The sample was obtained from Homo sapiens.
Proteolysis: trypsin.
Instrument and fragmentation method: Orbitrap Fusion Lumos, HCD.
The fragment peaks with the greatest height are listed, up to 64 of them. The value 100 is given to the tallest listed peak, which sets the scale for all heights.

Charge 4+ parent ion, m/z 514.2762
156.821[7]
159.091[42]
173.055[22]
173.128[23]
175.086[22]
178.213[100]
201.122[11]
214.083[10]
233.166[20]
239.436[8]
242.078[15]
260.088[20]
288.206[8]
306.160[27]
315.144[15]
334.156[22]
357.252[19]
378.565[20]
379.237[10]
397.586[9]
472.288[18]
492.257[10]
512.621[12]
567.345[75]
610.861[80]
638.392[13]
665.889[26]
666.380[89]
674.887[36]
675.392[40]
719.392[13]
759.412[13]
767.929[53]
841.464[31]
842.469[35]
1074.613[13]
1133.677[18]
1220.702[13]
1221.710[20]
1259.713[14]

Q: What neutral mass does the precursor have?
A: By the relation M = (m/z − 1.00728) × 4, M is 2053.076 Da.

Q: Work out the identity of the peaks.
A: 159.091 immonium W; 173.055 b2; 173.128 int(SL-CO); 201.122 int(SL); 242.078 b3-H2O; 260.088 b3; 306.160 int(FW-CO); 315.144 int(WQ); 334.156 int(FW); 357.252 y3; 378.565 y9 3+; 567.345 y9 2+; 610.861 y10 2+; 638.392 y6; 665.889 y11-H2O 2+; 666.380 y11-NH3 2+; 674.887 y11 2+; 675.392 y11 2+ isotope; 759.412 y12-NH3 2+; 767.929 y12 2+; 841.464 y13 2+; 1133.677 y9; 1220.702 y10; 1221.710 y10 isotope

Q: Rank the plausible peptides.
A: DGSLFWQSPK(gg)RPPSPIK
Match confidence: very high

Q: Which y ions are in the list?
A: y3, y6, y9, y10, y11, y12 and y13.